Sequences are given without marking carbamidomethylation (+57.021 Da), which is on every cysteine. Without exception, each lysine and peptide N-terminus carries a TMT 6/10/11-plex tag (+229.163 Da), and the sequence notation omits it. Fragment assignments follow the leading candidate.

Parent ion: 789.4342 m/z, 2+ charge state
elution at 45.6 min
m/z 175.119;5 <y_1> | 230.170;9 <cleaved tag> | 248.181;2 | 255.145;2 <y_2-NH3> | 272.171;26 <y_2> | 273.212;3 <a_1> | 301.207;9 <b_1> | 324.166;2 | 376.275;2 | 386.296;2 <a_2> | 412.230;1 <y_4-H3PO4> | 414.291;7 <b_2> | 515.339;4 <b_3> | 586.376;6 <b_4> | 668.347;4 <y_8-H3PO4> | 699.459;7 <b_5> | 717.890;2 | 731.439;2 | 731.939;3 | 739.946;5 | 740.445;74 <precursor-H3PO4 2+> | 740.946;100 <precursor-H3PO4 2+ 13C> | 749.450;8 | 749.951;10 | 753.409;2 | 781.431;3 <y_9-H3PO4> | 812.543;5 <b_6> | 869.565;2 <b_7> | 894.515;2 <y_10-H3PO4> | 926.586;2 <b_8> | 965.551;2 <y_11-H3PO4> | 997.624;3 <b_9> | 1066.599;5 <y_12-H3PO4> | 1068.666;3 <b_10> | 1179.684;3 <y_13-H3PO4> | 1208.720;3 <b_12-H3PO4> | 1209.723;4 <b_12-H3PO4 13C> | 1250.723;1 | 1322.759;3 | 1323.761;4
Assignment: AITALLGGAAAS[+79.9663]PR
Certainty: secure
PTMs: phosphorylation on S12
Elemental formula: C63[13C]4H118N18[15N]O22P
Calculated mass: 1576.8541 Da
Precursor error: -0.2 ppm
Protein match: Nipped-B-like protein A (nipbla, F5HSE3)
Species: Danio rerio
Residues whose order the peaks leave open: A11-S12

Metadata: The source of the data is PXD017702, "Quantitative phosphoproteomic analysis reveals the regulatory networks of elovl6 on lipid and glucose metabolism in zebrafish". Sample organism: Danio rerio. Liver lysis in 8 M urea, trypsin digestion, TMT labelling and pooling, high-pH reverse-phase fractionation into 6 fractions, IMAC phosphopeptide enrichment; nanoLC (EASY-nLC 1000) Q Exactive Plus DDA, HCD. Conditions of this sample: material: liver; extract: IMAC phosphopeptide enrichment; tmt mix: wild type and elovl6 knockout livers. Proteins were cut into peptides with trypsin. Data were collected with HCD fragmentation on Q Exactive Plus.